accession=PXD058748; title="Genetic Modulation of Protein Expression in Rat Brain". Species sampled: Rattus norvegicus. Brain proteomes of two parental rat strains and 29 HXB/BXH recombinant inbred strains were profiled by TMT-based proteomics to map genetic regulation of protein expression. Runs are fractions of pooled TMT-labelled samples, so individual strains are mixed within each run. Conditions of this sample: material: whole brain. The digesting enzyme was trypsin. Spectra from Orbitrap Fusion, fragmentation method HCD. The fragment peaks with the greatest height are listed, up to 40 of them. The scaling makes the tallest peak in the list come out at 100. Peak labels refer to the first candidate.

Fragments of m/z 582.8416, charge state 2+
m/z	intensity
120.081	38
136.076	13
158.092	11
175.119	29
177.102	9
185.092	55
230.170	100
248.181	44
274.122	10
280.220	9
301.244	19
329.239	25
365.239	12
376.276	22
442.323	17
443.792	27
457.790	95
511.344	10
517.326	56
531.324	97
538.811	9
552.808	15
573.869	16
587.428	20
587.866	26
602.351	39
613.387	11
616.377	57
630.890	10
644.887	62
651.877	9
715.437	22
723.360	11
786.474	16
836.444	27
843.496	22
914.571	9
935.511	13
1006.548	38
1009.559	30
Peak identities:
m/z 120.081: immonium F
m/z 158.092: y(1)-NH3+
m/z 175.119: y(1)+
m/z 230.170: intact tag
m/z 301.244: a(1)+
m/z 329.239: b(1)+
m/z 442.323: b(2)+
m/z 602.351: b(3)+
m/z 715.437: b(4)+
m/z 723.360: y(6)+
m/z 786.474: b(5)+
m/z 836.444: y(7)+
m/z 843.496: b(6)+
Best hit: (tmt)-VLC(cam)LAGFR, 99%
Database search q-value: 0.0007 | Protein match: Esterase OVCA2 (Ovca2, A6HGP6) | Residues: 9-16 | Protein's organism: Rattus norvegicus